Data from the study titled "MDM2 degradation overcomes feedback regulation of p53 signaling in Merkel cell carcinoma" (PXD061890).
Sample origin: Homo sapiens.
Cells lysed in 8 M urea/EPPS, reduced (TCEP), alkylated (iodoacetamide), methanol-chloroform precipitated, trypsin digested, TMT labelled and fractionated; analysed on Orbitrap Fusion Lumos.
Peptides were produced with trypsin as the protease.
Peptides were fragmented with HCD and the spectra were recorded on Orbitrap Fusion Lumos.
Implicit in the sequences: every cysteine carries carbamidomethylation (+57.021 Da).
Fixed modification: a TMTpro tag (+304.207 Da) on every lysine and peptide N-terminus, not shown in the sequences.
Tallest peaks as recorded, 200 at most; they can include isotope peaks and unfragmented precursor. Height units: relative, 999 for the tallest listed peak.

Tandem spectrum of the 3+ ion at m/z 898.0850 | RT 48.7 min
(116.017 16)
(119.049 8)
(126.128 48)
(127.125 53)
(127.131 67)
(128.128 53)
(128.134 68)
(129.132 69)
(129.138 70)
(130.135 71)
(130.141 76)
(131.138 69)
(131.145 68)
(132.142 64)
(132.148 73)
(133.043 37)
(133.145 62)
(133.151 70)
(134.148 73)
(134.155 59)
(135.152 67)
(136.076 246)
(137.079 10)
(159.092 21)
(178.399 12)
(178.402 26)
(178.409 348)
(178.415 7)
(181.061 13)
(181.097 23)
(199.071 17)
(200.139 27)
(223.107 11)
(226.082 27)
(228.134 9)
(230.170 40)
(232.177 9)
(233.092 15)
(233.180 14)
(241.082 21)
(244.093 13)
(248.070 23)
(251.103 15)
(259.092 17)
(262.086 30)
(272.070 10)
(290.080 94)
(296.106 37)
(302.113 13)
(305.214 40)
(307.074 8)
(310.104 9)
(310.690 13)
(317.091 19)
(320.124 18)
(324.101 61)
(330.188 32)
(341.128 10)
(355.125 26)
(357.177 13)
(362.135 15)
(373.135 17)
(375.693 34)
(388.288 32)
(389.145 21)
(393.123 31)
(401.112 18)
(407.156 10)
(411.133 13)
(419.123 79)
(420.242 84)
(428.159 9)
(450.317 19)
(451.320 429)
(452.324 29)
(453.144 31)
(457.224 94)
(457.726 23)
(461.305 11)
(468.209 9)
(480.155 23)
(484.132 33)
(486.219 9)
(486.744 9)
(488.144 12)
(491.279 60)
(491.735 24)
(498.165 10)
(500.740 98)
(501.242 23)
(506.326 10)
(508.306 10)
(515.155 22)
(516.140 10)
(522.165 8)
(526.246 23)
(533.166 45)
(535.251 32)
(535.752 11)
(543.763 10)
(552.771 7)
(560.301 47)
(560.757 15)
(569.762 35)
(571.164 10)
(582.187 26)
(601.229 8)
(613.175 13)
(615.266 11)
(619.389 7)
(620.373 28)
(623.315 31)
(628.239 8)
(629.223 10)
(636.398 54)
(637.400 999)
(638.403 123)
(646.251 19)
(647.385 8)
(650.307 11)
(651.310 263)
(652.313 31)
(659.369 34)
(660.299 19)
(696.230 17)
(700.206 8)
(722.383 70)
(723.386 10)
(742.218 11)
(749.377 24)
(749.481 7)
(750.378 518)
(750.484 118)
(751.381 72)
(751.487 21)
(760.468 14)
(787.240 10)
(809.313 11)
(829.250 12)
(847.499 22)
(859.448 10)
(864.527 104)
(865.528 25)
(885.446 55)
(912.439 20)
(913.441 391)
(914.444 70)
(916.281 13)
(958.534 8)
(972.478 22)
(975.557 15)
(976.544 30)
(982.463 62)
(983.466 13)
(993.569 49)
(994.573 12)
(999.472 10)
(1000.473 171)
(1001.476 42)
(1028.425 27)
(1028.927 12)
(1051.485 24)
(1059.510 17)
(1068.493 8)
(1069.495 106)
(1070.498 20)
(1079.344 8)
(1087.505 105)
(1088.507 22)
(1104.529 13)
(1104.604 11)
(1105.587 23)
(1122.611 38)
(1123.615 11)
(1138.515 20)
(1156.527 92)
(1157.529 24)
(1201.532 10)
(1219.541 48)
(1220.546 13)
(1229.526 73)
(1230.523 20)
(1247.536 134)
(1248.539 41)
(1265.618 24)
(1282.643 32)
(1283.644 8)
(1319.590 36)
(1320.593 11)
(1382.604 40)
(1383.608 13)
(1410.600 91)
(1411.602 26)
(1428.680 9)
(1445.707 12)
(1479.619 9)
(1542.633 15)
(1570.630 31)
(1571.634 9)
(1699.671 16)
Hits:
1. DACVYSSCYCEENIWK	almost certain
Modifications: only the fixed ones
Cleavages seen: 15 of 15
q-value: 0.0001
Protein's organism: Homo sapiens
Neutral mass: 2691.233 Da
Stretches of unproven order: none
Fragment matches: 637.400 (y2) | 750.378 (b4) | 451.320 (y1) | 913.441 (b5) | 651.310 (b3) | 136.076 (imm(Y)) | 1000.473 (b6) | 1247.536 (b8) | 638.403 (y2 isotope) | 750.484 (y3) | 1069.495 (b7-H2O) | 1087.505 (b7) | 864.527 (y4) | 290.080 (CE internal) | 1410.600 (b9) | 420.242 (b1) | 419.123 (CEE internal) | 130.141 (reporter) | 134.148 (reporter) | 1229.526 (b8-H2O) | 132.148 (reporter) | 751.381 (b4 isotope) | 130.135 (reporter) | 129.138 (reporter) | 133.151 (reporter) | 722.383 (a4) | 914.444 (b5 isotope) | 129.132 (reporter) | 131.138 (reporter) | 131.145 (reporter) | 128.134 (reporter) | 135.152 (reporter) | 127.131 (reporter) | 132.142 (reporter) | 982.463 (b6-H2O) | 133.145 (reporter) | 324.101 (CY internal) | 491.279 (b2) | 134.155 (reporter) | 885.446 (a5) | 127.125 (reporter) | 128.128 (reporter) | 993.569 (y5) | 126.128 (reporter) | 1219.541 (a8) | 533.166 (CEEN internal) | 1001.476 (b6 isotope) | 1248.539 (b8 isotope) | 305.214 (intact tag) | 1382.604 (a9) | 1122.611 (y6) | 133.043 (imm(C(cam))) | 296.106 (CY-CO internal) | 484.132 (CYC internal) | 1282.643 (y7) | 623.315 (a3) | 453.144 (YCE internal) | 1570.630 (b10) | 393.123 (SCY-H2O internal) | 652.313 (b3 isotope) | 976.544 (y5-NH3) | 262.086 (CE-CO internal) | 452.324 (y1 isotope) | 620.373 (y2-NH3) | 226.082 (EN-H2O internal) | 200.139 (NI-CO internal) | 355.125 (EEN-H2O internal) | 1411.602 (b9 isotope) | 582.187 (YCEE internal) | 865.528 (y4 isotope) | 1265.618 (y7-NH3) | 1105.587 (y6-NH3) | 248.070 (SC internal) | 1088.507 (b7 isotope) | 847.499 (y4-NH3) | 972.478 (a6) | 751.487 (y3 isotope) | 159.092 (imm(W)) | 241.082 (EE-H2O internal) | 1070.498 (b7-H2O isotope) | 1230.523 (b8-H2O isotope) | 401.112 (CEE-H2O internal) | 1059.510 (a7) | 373.135 (EEN internal) | 259.092 (EE internal) | 1699.671 (b11) | 233.092 (YS-H2O internal) | 1542.633 (a10) | 251.103 (YS internal) | 975.557 (y5-H2O) | 983.466 (b6-H2O isotope) | 613.175 (CYCE internal) | 1383.608 (a9 isotope) | 310.690 (y2-NH3++) | 411.133 (SCY internal) | 357.177 (ENI internal) | 1220.546 (a8 isotope) | 244.093 (EN internal) | 1445.707 (y8) | 994.573 (y5 isotope) | 1104.604 (y6-H2O) | 223.107 (YS-CO internal) | 1123.615 (y6 isotope) | 571.164 (SCYC internal) | 272.070 (CE-H2O internal) | 498.165 (YSSC internal) | 137.079 (imm(Y) isotope) | 723.386 (a4 isotope) | 486.219 (EENI internal) | 1571.634 (b10 isotope) | 228.134 (NI internal) | 1428.680 (y8-NH3) | 1283.644 (y7 isotope) | 619.389 (y2-H2O)